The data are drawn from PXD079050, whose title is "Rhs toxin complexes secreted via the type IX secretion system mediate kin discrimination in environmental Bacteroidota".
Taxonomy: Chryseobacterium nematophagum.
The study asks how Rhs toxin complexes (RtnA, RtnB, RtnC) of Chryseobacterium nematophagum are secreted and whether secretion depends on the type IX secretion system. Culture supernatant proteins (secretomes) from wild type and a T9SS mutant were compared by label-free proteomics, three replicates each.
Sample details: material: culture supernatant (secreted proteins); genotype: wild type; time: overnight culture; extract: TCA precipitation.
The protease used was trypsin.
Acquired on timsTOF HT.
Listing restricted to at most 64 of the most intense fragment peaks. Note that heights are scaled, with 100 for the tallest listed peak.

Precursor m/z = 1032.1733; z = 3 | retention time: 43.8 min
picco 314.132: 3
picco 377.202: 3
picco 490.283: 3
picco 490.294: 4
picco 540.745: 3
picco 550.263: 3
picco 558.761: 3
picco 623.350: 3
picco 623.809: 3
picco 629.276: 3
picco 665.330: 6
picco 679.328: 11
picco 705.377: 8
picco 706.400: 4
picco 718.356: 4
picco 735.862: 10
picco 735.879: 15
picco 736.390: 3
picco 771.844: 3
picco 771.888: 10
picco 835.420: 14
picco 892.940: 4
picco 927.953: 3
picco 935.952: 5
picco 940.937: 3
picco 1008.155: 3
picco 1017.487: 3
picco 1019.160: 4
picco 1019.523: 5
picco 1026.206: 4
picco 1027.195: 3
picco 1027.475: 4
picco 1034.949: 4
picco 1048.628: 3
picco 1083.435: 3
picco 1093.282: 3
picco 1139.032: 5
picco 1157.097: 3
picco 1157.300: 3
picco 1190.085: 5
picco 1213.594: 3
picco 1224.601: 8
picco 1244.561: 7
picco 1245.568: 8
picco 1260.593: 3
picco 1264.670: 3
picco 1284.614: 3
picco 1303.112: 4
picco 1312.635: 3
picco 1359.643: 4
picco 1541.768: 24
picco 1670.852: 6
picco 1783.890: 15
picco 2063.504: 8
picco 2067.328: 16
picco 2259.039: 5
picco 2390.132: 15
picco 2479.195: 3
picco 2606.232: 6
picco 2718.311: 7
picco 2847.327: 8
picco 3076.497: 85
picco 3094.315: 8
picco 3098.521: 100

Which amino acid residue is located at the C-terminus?
Lysine (K)

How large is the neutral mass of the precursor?
It comes to 3093.498 Da, via (m/z − 1.00728) × 3.

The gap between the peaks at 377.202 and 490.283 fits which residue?
The gap is 113.081, which matches leucine or isoleucine (L/I), residue mass 113.084.

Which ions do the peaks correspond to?
y3 = 377.202, y4 = 490.283, b12 2+ = 679.328, y6 = 705.377, b6 = 718.356, b13 2+ = 735.862, b15 2+ = 835.420, b17 2+ = 935.952, b18 2+ = 1017.487, b20 2+ = 1139.032, y10 = 1224.601, b11 = 1244.561, b11 iso1 = 1245.568, b23 2+ = 1303.112, b24 2+ = 1359.643, b14 = 1541.768, b16 = 1783.890, b20-H2O = 2259.039, b21 = 2390.132, b24 = 2718.311, b25 = 2847.327

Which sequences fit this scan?
HTHKVDGNPEEILAQNSYNELSQLQ[Deamidated]TK
Confidence: highly likely, 90%

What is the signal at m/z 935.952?
The ion at m/z 935.952 is b17 2+, corresponding to the first 17 residues (HTHKVDGNPEEILAQNS), charge 2+.

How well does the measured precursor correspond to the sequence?
The computed m/z is 1032.1741; the error is therefore -0.7 ppm.

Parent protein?
RHS repeat-associated core domain-containing protein (D1632_15395, A0A3M7L9P9), residues 499 to 525.